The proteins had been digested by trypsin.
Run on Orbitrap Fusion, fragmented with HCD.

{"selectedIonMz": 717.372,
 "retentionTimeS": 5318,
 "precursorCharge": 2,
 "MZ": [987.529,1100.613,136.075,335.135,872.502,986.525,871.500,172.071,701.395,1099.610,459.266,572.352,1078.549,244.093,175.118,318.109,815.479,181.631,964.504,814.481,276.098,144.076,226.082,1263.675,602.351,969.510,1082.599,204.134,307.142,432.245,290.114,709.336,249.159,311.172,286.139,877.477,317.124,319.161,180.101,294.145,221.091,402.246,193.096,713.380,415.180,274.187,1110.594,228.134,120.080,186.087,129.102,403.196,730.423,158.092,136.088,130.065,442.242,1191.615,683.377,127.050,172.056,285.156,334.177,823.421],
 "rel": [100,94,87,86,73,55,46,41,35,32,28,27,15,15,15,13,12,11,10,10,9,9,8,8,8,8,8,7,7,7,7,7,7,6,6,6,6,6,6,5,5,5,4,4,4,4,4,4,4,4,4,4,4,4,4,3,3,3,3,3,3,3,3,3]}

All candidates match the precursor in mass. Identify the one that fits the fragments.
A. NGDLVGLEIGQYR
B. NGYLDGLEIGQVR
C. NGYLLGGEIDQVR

NGYLDGLEIGQVR, option B.

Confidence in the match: high
Matched peaks: 175.12 [y1], 274.19 [y2], 402.25 [y3], 459.27 [y4], 572.35 [y5], 701.40 [y6], 814.48 [y7], 871.50 [y8], 986.53 [y9], 1099.61 [y10], 172.07 [b2], 335.14 [b3], 158.09 [y1-NH3], 442.24 [y4-NH3], 683.38 [y6-H2O], 317.12 [b3-H2O], 318.11 [b3-NH3], 144.08 [a2], 307.14 [a3], 186.09 [GQ internal], 193.10 [GY-CO internal], 221.09 [GY internal], 228.13 [QV internal], 285.16 [GQV internal], 286.14 [LDG internal], 334.18 [GYL internal], 415.18 [DGLE internal], 136.08 [Imm-Y]